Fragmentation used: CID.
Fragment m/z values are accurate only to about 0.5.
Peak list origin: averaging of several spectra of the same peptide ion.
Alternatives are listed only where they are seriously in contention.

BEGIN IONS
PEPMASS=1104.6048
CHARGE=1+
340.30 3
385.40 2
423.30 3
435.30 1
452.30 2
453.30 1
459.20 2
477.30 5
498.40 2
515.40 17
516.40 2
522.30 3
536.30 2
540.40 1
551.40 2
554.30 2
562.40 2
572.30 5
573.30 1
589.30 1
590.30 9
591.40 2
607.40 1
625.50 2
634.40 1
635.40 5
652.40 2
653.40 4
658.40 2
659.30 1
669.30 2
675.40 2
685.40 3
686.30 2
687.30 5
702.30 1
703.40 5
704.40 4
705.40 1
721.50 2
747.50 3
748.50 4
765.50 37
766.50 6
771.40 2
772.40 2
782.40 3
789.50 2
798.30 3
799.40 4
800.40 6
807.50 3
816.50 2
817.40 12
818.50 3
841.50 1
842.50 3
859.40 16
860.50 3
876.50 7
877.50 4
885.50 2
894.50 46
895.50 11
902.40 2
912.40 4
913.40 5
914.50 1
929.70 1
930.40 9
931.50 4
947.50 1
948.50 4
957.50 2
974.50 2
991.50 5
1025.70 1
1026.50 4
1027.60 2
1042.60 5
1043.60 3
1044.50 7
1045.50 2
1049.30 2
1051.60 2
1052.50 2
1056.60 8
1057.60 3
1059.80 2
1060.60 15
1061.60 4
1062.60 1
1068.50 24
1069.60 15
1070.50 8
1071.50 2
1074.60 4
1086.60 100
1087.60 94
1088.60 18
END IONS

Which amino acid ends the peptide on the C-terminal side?
The residue is arginine (R).

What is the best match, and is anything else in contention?
LPELTVYNR
Posterior probability: 0.99
Not ruled out: n/a

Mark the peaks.
765.50: y6
766.50: y6 iso1
894.50: y7
895.50: y7 iso1
930.40: b8
931.50: b8 iso1
1086.60: p-H2O

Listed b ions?
b8.

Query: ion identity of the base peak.
The signal at m/z 1086.60 is annotated p-H2O: the whole peptide after loss of water.

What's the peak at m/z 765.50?
m/z 765.50, ion y6, the last 6 residues (LTVYNR), charge 1+.